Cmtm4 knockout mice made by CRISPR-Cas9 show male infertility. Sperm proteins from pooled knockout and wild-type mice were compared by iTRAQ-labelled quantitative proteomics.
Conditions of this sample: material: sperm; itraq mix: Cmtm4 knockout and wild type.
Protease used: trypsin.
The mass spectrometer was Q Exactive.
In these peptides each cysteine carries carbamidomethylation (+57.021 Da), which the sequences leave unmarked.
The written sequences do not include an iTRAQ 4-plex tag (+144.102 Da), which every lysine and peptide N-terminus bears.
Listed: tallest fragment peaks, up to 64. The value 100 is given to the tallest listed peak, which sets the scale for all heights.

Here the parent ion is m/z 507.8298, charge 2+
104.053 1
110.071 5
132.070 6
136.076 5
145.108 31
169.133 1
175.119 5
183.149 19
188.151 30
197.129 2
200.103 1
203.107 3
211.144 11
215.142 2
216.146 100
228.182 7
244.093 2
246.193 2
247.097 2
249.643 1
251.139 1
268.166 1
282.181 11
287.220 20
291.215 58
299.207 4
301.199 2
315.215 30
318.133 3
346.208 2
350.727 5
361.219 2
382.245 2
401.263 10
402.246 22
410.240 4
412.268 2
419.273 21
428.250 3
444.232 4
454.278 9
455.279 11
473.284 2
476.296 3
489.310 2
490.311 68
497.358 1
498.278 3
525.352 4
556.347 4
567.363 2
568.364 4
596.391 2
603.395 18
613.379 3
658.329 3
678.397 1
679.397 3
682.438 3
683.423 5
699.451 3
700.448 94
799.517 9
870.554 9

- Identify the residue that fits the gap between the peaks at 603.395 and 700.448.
  It works out to 97.053, which fits proline (P) (residue mass 97.053).

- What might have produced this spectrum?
    AVPIAQK: 0.99

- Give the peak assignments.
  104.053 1 ?
110.071 5 ?
132.070 6 ?
136.076 5 ?
145.108 31 whole tag
169.133 1 VP-28 internal
175.119 5 ?
183.149 19 PI-28 internal
188.151 30 a(1)
197.129 2 VP internal
200.103 1 AQ internal
203.107 3 ?
211.144 11 PI internal
215.142 2 ?
216.146 100 b(1)
228.182 7 ?
244.093 2 ?
246.193 2 ?
247.097 2 ?
249.643 1 ?
251.139 1 ?
268.166 1 ?
282.181 11 PIA internal
287.220 20 a(2)
291.215 58 y(1)
299.207 4 ?
301.199 2 ?
315.215 30 b(2)
318.133 3 ?
346.208 2 ?
350.727 5 y(5)^2
361.219 2 ?
382.245 2 ?
401.263 10 y(2)-18
402.246 22 y(2)-17
410.240 4 PIAQ internal
412.268 2 b(3)
419.273 21 y(2)
428.250 3 ?
444.232 4 ?
454.278 9 ?
455.279 11 ?
473.284 2 y(3)-17
476.296 3 ?
489.310 2 ?
490.311 68 y(3)
497.358 1 a(4)
498.278 3 ?
525.352 4 b(4)
556.347 4 ?
567.363 2 ?
568.364 4 ?
596.391 2 b(5)
603.395 18 y(4)
613.379 3 ?
658.329 3 ?
678.397 1 ?
679.397 3 ?
682.438 3 ?
683.423 5 y(5)-17
699.451 3 ?
700.448 94 y(5)
799.517 9 y(6)
870.554 9 ?

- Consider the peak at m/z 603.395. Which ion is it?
  m/z 603.395 corresponds to y(4), i.e. the last 4 residues (IAQK), charge 1+.

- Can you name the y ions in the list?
  y1, y2, y3, y4, y5 and y6.

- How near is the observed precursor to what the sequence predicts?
  The calculated value is m/z 507.8311, and the resulting error is -2.6 ppm.

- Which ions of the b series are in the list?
  b1, b2, b3, b4 and b5.